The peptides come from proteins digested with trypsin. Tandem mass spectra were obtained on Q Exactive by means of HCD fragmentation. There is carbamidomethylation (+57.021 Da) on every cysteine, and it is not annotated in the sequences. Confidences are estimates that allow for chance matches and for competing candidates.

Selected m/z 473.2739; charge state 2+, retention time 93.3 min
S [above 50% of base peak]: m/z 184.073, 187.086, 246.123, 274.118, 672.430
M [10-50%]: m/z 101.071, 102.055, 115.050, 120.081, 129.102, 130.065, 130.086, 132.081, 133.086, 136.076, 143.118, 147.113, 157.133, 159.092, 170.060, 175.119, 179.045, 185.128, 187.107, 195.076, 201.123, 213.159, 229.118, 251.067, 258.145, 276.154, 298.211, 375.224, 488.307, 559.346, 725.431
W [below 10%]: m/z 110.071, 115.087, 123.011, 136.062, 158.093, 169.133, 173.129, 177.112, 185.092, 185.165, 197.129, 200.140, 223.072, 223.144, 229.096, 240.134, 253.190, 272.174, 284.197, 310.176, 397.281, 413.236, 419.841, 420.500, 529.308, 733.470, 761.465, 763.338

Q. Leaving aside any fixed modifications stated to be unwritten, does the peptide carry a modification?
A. None.

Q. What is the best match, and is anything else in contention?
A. SWIALVEK
Confidence: 99%

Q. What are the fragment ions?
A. imm(E) 102.055; y1-H2O 129.102; y1-NH3 130.086; y1 147.113; imm(W) 159.092; a2 246.123; y2-H2O 258.145; b2 274.118; y2 276.154; ALV internal 284.197; IAL internal 298.211; y3 375.224; IALV internal 397.281; ALVE internal 413.236; y4 488.307; y5 559.346; y6 672.430

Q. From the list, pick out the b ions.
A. b2.

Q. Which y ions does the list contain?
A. y1, y2, y3, y4, y5 and y6.

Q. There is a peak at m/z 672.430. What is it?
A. That peak, m/z 672.430, is y6: the last 6 residues (IALVEK), charge 1+.